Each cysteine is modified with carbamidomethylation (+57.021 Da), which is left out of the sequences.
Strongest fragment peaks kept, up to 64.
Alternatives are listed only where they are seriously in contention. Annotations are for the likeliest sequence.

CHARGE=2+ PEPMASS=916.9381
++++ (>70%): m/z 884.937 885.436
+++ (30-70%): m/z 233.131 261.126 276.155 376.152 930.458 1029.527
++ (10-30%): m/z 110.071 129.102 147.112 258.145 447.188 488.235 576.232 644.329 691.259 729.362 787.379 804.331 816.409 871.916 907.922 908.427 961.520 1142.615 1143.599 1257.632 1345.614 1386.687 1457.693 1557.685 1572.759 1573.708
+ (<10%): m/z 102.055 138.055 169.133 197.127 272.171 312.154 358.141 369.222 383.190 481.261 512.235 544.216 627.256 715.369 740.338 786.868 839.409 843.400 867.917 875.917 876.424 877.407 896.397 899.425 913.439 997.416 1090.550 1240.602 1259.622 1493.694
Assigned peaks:
* 147.112 = y1
* 276.155 = y2
* 488.235 = y4
* 644.329 = y5
* 715.369 = y6
* 816.409 = y7
* 930.458 = y8
* 1029.527 = y9
* 1142.615 = y10
* 1257.632 = y11
* 1386.687 = y12
* 729.362 = y13²⁺
* 1572.759 = y14
* 786.868 = y14²⁺
* 261.126 = b2
* 376.152 = b3
* 447.188 = b4
* 576.232 = b5
* 691.259 = b6
* 804.331 = b7
* 129.102 = y1-H2O
* 258.145 = y2-H2O
* 913.439 = y8-NH3
* 1240.602 = y11-NH3
* 197.127 = b2-CH4SO
* 312.154 = b3-CH4SO
* 358.141 = b3-H2O
* 383.190 = b4-CH4SO
* 512.235 = b5-CH4SO
* 627.256 = b6-CH4SO
* 740.338 = b7-CH4SO
* 839.409 = b8-CH4SO
* 233.131 = a2
* 884.937 = p-CH4SO²⁺
* 907.922 = p-H2O²⁺
* 908.427 = p-NH3²⁺
* 102.055 = E immonium
* 885.436 = p-CH4SO²⁺ isotope
Ranking: {"M(+15.99)LDAEDIVNTARPDEK": "very high"}
PTMs: oxidation on M1; Elemental formula: C75H125N21O30S; Calculated monoisotopic mass: 1831.8622 Da; Precursor mass error: -0.3 ppm; Explained intensity: 78%; Cleavages seen: 13 of 15; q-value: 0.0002; Species: Homo sapiens; Observed mass: 1831.862 Da; Order not fixed by the main ion series: M1-L2, P13-D14

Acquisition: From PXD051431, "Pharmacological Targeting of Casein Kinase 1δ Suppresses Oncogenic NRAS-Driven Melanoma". The material is from Homo sapiens. Sample details: material: cells; treatment: bait: FLAG-S-USP46; extract: tandem affinity purification (anti-FLAG then S-protein). The digest was prepared with trypsin. Mass spectrometer: Q Exactive. Fragmentation method: HCD.